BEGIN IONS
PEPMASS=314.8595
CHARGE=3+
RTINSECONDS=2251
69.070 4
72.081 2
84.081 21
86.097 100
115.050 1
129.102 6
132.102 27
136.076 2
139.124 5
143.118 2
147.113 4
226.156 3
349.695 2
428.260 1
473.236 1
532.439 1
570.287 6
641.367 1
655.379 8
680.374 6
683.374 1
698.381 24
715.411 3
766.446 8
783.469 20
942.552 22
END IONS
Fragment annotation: 132.102 y1 +L; 226.156 b2 +KP; 641.367 b6; 698.381 b7 +G; 349.695 b7++; 680.374 b7-H2O; 115.050 int. GG; 570.287 int. PKETGG; 84.081 Imm-K-NH3; 86.097 Imm-L/I
Best candidate: KPKETGGIL, probability 98%
Modified residues: none | Monoisotopic mass: 941.5546 Da | Share of listed intensity explained: 68% | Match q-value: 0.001 | Source protein: Chloride channel CLIC-like protein 1 (CLCC1, Q96S66) | Observed mass: 941.557 Da

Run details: The specimen is from Homo sapiens. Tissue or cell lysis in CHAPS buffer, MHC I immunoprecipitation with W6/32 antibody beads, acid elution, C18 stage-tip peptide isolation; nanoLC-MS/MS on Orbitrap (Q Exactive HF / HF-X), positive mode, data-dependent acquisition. Sample conditions: extract: MHC class I immunoprecipitated peptides. The peptides were not produced by a protease digestion step.